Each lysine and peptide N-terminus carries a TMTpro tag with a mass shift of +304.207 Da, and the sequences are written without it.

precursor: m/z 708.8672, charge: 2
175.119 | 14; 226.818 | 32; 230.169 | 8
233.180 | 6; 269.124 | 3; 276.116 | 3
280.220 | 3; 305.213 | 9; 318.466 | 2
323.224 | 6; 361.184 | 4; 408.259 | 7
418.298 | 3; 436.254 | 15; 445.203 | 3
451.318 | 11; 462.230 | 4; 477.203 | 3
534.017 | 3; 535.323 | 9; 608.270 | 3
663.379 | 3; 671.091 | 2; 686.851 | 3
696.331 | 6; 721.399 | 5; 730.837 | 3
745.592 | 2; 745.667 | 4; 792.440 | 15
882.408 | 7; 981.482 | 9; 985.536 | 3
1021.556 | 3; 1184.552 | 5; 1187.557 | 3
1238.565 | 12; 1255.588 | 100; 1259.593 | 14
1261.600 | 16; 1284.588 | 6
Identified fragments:
- 175.119: y1
- 361.184: y3
- 462.230: y4
- 696.331: y6
- 882.408: y7
- 981.482: y8
- 436.254: b1
- 535.323: b2
- 721.399: b3
- 792.440: b4
- 445.203: y4-NH3
- 608.270: y5-NH3
- 408.259: a1
- 305.213: tag ion
Candidate: MVWAYTGER
Estimated confidence: 99%
PTMs: only the fixed ones
Elemental formula: C58[13C]7H98N14[15N]2O17S
Explained intensity: 30%
Bond coverage: 7 of 8
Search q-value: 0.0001
Protein match: Putative amino acid transporter (Bd1771, Q6MM71)
Protein positions: 246-254
Precursor neutral mass: 1415.720 Da

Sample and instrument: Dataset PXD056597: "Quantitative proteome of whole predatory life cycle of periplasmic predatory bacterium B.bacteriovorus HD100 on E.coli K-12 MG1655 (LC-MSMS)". The sample under study is from Bdellovibrio bacteriovorus HD100. Sample details: strain: HD100 and K-12 MG1655; material: cell pellet; genotype: wild type; medium: Ca/HEPES buffer. Peptides were generated by digestion with trypsin. Source instrument: Orbitrap Fusion Lumos.